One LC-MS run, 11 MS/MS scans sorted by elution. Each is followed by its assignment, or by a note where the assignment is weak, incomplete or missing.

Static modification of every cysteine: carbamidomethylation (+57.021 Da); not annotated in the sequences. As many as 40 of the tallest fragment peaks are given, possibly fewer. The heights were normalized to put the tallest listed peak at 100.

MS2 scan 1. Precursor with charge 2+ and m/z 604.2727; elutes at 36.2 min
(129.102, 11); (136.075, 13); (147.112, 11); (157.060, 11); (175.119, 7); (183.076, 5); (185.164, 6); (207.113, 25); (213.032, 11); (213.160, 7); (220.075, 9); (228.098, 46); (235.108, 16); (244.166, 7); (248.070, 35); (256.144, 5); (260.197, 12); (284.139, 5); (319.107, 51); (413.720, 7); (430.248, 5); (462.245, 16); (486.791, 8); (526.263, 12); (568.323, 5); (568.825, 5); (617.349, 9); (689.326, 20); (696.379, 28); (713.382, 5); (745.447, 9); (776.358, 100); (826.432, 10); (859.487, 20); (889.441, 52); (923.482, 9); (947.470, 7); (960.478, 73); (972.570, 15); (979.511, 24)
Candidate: SCAISYTSYR
Conf.: almost certain, 99%
Precursor mass error: -2.5 ppm
Matched intensity: 51%
Order not shown by the fragments: S1-C2, T7-Y9
Ions assigned: 136.08 = immonium Y, 175.12 = y1+, 220.08 = a2+, 248.07 = b2+, 319.11 = b3+, 526.26 = y4+, 689.33 = y5+, 776.36 = y6+, 889.44 = y7+, 960.48 = y8+

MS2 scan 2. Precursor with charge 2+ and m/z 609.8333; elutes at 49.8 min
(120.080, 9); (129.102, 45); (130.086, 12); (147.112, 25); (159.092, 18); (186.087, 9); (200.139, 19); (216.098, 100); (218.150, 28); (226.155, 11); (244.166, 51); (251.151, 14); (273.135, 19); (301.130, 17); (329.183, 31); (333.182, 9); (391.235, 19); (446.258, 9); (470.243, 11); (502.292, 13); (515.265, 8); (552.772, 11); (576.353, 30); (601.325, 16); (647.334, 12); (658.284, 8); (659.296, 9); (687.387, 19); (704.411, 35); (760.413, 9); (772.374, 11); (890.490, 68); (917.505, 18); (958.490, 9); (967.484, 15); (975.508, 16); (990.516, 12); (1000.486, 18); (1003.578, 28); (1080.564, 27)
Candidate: TNLWQGKFPK
Conf.: almost certain, 99%
Precursor mass error: -3.0 ppm
Matched intensity: 67%
Order not shown by the fragments: T1-N2, G6-K7
Ions assigned: 120.08 = immonium F, 129.10 = y1-H2O+, 130.09 = y1-NH3+, 147.11 = y1+, 159.09 = immonium W, 186.09 = int QG, 216.10 = b2+, 226.16 = y2-H2O+, 244.17 = y2+, 329.18 = b3+, 391.24 = y3+, 502.29 = y8++, 515.27 = b4+, 576.35 = y5+, 601.33 = precursor-NH3++, 687.39 = y6-NH3+, 704.41 = y6+, 890.49 = y7+, 958.49 = b8-NH3+, 975.51 = b8+, 1003.58 = y8+

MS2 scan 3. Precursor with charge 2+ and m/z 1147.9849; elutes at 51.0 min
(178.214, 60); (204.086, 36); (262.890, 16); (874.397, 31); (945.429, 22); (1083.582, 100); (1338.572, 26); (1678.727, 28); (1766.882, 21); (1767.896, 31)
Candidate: SDVSDIGSDNCSLADEEQTPR
Conf.: about even, 60%
Other candidates: none of these, about even, 40%
Ions assigned: 874.40 = y7+, 945.43 = y8+, 1678.73 = y15+

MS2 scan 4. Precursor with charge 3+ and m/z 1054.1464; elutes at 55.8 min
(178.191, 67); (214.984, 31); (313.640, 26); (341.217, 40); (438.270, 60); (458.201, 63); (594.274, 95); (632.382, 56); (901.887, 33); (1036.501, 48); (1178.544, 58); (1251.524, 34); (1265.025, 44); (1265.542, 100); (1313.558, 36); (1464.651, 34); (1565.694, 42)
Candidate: RADDFPVRDDPSDVTDEDEGPAEPPPPPK
Conf.: about even, 60%
Other candidates: none of these, about even, 40%
Ions assigned: 341.22 = y3+, 438.27 = y4+, 458.20 = b4+, 594.27 = b10++, 632.38 = y6+, 1265.03 = b23++, 1313.56 = b24++

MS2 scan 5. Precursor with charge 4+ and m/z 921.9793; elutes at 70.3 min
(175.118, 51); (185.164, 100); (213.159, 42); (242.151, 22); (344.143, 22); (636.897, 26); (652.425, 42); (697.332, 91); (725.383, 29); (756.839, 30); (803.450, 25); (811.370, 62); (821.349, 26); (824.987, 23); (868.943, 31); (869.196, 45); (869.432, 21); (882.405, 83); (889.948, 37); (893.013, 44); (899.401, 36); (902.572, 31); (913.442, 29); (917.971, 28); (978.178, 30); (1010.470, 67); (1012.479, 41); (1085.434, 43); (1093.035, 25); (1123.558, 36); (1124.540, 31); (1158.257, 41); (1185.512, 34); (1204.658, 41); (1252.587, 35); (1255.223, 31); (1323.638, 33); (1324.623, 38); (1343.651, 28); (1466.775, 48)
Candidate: LVSGMQHPGSAGGVYETTQHFIDIKEHLHIVKR
Conf.: about even, 60%
Other candidates: none of these, about even, 40%
Ions assigned: 175.12 = y1+, 185.16 = a2+, 213.16 = b2+, 636.90 = y10++, 652.43 = y5+, 868.94 = y31++++, 869.20 = y31++++ M+1, 893.01 = y14++, 902.57 = y7+, 978.18 = y26+++, 1010.47 = b20-H2O++, 1158.26 = y31+++, 1466.78 = y26++

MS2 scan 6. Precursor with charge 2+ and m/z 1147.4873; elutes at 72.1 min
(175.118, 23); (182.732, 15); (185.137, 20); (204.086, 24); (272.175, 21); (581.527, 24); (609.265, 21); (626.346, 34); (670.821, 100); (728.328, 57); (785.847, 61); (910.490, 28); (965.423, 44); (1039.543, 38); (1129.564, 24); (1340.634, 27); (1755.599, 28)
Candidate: SYNPFDDDGEDEGARPAPWR
Conf.: highly likely, 90%
Precursor mass error: -3.1 ppm
Matched intensity: 73%
Order not shown by the fragments: S1-N3, P4-F5, G9-D11, G13-R15, P16-W19
Ions assigned: 175.12 = y1+, 609.27 = b5+, 626.35 = y5+, 670.82 = y12++, 728.33 = y13++, 785.85 = y14++, 910.49 = y8+, 965.42 = y17++, 1039.54 = y9+, 1340.63 = y12+

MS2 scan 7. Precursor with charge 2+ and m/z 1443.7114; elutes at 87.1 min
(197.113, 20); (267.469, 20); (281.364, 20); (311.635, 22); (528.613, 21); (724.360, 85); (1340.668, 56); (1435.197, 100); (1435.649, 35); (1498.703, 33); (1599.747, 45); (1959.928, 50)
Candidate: FIWTNHKFNVTGTPEQYVPYSTTR
Conf.: about even, 60%
Other candidates: none of these, about even, 40%
Ions assigned: 724.36 = y6+, 1435.20 = precursor-NH3++, 1498.70 = y13+, 1599.75 = y14+, 1959.93 = y17+

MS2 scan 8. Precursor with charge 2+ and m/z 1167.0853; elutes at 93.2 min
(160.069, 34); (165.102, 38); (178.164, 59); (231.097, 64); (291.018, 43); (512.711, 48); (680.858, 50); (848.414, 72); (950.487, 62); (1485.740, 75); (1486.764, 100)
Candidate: TEVKDFQPYFKGEIFLDEK
Conf.: about even, 60%
Other candidates: none of these, about even, 40%
Ions assigned: 231.10 = b2+, 848.41 = b7+, 950.49 = y8+, 1485.74 = y12+

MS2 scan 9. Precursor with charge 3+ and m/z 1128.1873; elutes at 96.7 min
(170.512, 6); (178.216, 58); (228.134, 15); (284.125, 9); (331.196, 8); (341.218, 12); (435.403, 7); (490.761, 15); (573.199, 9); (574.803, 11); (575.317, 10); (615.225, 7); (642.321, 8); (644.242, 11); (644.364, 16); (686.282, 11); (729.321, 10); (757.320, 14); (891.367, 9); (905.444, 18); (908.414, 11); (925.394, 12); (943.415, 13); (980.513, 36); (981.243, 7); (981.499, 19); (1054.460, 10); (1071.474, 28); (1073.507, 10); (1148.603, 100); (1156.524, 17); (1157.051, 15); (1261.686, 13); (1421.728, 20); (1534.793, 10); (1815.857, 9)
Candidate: APDACELSVQPNGGCEYLCLPAPQISSHSPK
Conf.: highly likely, 90%
Precursor mass error: -0.8 ppm
Matched intensity: 67%
Order not shown by the fragments: A1-D3, A4-E6, S8-V9, P11-Y17, P21-A22, P23-I25, S26-H28, S29-K31
Ions assigned: 228.13 = int VQ, 284.13 = b3+, 331.20 = y3+, 490.76 = y9++, 573.20 = int PDACE, 574.80 = y11++, 642.32 = y6+, 644.24 = b6+, 686.28 = int PDACEL, 729.32 = a7+, 757.32 = b7+, 905.44 = y16-NH3++, 925.39 = b9-H2O+, 943.42 = b9+, 980.51 = y9+, 1054.46 = b10-NH3+, 1071.47 = b10+, 1148.60 = y11+, 1156.52 = y21++, 1261.69 = y12+, 1421.73 = y13+, 1534.79 = y14+

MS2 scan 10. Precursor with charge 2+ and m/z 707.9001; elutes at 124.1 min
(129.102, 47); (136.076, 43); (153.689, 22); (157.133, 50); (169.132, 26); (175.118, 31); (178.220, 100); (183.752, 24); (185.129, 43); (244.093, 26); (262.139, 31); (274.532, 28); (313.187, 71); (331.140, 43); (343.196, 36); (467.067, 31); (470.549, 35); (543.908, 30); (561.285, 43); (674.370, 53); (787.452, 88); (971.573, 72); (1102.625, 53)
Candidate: LAQMAILLAEVDK
Conf.: almost certain, 99%
Precursor mass error: -3.2 ppm
Matched intensity: 61%
Order not shown by the fragments: L1-A2, A5-I6, A9-V11, D12-K13
Ions assigned: 129.10 = y1-H2O+, 157.13 = a2+, 185.13 = b2+, 262.14 = y2+, 313.19 = b3+, 331.14 = int AQM, 343.20 = y3-H2O+, 561.29 = y5+, 674.37 = y6+, 787.45 = y7+, 971.57 = y9+, 1102.63 = y10+

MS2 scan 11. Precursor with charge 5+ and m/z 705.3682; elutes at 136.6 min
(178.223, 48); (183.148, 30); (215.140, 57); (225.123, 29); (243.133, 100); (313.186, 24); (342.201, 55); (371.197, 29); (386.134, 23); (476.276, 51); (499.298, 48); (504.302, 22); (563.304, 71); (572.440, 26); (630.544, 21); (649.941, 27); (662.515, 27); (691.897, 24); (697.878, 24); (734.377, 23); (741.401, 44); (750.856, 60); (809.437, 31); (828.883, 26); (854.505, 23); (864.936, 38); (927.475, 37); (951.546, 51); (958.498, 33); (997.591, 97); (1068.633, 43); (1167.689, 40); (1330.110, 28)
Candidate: (+42.01)-SIQVEHPAGGYKKLFETVEELSSPLTAHVTGR
Conf.: about even, 60%
Other candidates: none of these, about even, 40%
Ions assigned: 215.14 = a2+, 225.12 = b2-H2O+, 243.13 = b2+, 371.20 = b3+, 476.28 = y9++, 563.30 = y11++, 741.40 = y7+, 951.55 = y9+

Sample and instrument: The biological material was derived from Homo sapiens. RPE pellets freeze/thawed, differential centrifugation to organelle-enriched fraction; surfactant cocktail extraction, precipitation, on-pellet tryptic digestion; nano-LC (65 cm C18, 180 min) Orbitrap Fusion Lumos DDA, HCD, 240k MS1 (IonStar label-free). Recorded for this sample: material: retinal pigment epithelium, organelle-enriched fraction; clinical group: no AMD (Minnesota Grading System stage 1). Proteolysis was carried out with trypsin. Run on Orbitrap Fusion Lumos.